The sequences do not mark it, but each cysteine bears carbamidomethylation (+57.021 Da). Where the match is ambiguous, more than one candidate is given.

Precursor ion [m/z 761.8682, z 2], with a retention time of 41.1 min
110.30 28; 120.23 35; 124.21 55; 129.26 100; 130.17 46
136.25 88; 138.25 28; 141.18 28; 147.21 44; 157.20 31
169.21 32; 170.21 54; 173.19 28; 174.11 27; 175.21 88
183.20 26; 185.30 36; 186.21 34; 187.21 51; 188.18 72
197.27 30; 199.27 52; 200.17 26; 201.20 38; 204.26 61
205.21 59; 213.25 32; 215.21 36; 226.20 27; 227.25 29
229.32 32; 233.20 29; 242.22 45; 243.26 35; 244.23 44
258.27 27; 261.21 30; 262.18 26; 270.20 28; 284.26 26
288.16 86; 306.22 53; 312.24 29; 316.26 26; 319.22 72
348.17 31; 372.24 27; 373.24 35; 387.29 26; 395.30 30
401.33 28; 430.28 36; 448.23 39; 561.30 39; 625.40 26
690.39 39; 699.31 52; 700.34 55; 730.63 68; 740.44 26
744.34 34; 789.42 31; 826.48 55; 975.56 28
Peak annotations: y1+ = 147.21, y2+ = 204.26, y3+ = 319.22, y4+ = 448.23, y5+ = 561.30, y6+ = 690.39, y7+ = 789.42, y7++ = 395.30, y9+ = 975.56, b3+ = 306.22, b3-H2O+ = 288.16, b4-H2O+ = 401.33
Top candidate: GM[+15.9949]TLESVVELEN[+0.9840]GK (prob. 99%)
PTMs: oxidation on M2 and deamidation on N12
Molecular formula: C63H107N15O26S
Matched intensity: 21%
Bond coverage: 9 of 13
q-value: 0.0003
Source protein: Spermidine/putrescine import ATP-binding protein PotA (potA, P69876)
Protein positions: 324-337
Protein's organism: Escherichia coli

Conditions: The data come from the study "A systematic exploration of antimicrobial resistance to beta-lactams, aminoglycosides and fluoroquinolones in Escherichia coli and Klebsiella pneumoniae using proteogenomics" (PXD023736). The sample analysed here came from Escherichia coli. The sample: material: cell pellet; medium: Mueller-Hinton II broth; time: overnight culture. Enzymatic digestion was performed using trypsin. Precursors were fragmented using HCD; instrument: Orbitrap Fusion Lumos. Fragment masses are of low resolution, good to about 0.5 m/z.